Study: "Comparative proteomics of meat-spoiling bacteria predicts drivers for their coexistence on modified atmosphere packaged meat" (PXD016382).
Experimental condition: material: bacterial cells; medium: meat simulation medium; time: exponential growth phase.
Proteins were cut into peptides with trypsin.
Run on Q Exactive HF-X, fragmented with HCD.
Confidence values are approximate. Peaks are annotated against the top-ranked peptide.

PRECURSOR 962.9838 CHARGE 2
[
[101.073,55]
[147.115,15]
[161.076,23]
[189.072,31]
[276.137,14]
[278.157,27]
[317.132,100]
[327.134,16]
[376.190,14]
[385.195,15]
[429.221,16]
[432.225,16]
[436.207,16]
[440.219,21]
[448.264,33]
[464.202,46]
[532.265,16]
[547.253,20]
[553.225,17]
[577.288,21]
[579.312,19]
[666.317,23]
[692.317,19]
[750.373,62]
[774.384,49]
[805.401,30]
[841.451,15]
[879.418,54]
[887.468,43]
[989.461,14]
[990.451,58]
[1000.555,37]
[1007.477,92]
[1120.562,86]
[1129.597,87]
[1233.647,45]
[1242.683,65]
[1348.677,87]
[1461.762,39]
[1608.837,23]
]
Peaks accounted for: y1 +K 147.115, y2 +M 278.157, y4 +GL 448.264, y5 +M 579.312, y7 +GN 750.373, y8 +E 879.418, y9 +Q 1007.477, y10 +I 1120.562, y11 +L 1233.647, y12 +D 1348.677, y13 +L 1461.762, y14 +F 1608.837, b2 +GM 189.072, b3 +Q 317.132, b4 +F 464.202, b5 +L 577.288, b6 +D 692.317, b7 +L 805.401, y9-H2O 989.461, y9-NH3 990.451, a2 161.076, a4 436.207, int QF 276.137, int FLD 376.190, Imm-Q 101.073
Top candidate: GMQFLDLIQEGNMGLMK
Confidence: confident, 99%
Next best: none close
Chemical formula: C83H137N21O25S3
Mass error: +14.2 ppm
Share of listed intensity explained: 69%
Precursor neutral mass: 1923.953 Da
Residues whose order the peaks leave open: G1-M2, G11-N12, G14-L15
Likely interfering peptide: GVSPDNLIELLNLDQER [z=2] - y3 432.225, y4 547.253, y6 774.384, y7 887.468, y8 1000.555, y9 1129.597, y10 1242.683